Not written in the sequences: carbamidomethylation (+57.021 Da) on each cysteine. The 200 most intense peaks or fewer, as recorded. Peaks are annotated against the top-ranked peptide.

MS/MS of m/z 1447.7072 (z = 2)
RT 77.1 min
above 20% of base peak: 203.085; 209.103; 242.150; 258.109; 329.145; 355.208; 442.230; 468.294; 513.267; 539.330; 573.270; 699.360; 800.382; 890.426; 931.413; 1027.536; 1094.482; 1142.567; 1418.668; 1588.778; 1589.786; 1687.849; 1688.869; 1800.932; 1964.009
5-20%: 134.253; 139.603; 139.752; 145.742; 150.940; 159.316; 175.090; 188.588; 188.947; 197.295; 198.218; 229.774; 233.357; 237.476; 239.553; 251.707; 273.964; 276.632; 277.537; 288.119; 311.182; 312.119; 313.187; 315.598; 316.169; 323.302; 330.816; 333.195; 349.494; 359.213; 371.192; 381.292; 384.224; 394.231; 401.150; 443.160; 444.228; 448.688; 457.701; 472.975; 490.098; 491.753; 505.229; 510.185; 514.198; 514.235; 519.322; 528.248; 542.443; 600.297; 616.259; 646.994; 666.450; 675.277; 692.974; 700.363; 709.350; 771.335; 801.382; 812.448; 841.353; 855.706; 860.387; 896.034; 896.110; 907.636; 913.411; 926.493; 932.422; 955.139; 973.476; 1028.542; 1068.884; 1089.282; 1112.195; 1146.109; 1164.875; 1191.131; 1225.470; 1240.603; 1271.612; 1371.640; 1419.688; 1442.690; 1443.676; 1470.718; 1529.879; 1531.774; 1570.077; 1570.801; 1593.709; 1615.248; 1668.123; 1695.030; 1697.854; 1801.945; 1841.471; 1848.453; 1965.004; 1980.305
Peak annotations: y3 (355.208), y4 (468.294), y5 (539.330), y6 (699.360), y7 (812.448), y8 (926.493), y9 (1027.536), y10 (1142.567), y11 (1271.612), y12 (1418.668), y14 (1588.778), y15 (1687.849), y16 (1800.932), y17 (1964.009), b2 (203.085), b3 (316.169), b4 (444.228), b5 (573.270), b8 (860.387), b9 (931.413), b10 (1094.482), b9-H2O (913.411), a2 (175.090), int HA (209.103), int LQ (242.150), int QE (258.109), int EAS (288.119), int ALQ (313.187), int QEA (329.145), int LQE (371.192), int ALQE (442.230), int LFED (505.229), y6 isotope (700.363), b9 isotope (932.422), y9 isotope (1028.542), y14 isotope (1589.786), y16 isotope (1801.945), y17 isotope (1965.004)
Top candidate: MALQEASEAYLVGLFEDTNLCAIHAK [almost certain, 99%]
Modifications: only the fixed ones; Precursor mass error: +0.3 ppm; Share of listed intensity explained: 55%; Protein: Histone H3.2 (H3C15, Q71DI3); Location: 91-116; Observed mass: 2893.400 Da

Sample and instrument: The biological material was derived from Homo sapiens. Sample conditions: clinical group: histologically normal; time: fetal; material: ovary; extract: basic reversed-phase peptide fractionation; method: basic reversed-phase fractionation, LTQ Orbitrap Elite; fraction: 01. The fragments were produced by HCD.